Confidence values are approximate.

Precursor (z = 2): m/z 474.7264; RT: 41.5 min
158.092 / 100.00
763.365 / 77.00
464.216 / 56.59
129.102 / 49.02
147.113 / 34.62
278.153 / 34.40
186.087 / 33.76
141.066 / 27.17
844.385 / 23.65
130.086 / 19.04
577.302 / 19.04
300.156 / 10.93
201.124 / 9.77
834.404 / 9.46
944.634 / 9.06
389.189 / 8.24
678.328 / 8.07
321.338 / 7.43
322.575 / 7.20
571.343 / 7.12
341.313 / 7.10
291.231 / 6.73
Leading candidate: NAGEIGEMK
Conf.: 99%
Molecular formula: C38H65N11O15S; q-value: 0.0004; Protein: Isoform 2 of Y-box-binding protein 3 (YBX3, P16989-2); Measured neutral mass: 947.438 Da; Stretches of unproven order: G3-E4, G6-E7
Fragment ions: y1-H2O at 129.10; y1-NH3 at 130.09; y1 at 147.11; a2 at 158.09; b2 at 186.09; y2 at 278.15; internal GEI at 300.16; y3-H2O at 389.19; y4 at 464.22; y5 at 577.30; y7 at 763.37; y8 at 834.40

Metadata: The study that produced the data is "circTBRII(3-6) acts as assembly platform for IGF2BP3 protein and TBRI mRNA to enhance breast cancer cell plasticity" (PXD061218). Sample origin: Homo sapiens. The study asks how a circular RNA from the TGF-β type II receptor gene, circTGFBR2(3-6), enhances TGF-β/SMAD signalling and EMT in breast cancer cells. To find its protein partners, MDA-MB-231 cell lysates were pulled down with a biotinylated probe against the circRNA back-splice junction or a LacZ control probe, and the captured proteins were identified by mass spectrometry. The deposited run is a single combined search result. Recorded for this sample: strain: MDA-MB-231; material: cell lysate; extract: RNA pull-down with biotinylated antisense probe, on-bead tryptic digest. Proteolysis: trypsin. MS instrument: Orbitrap Exploris 480 | fragmentation: HCD.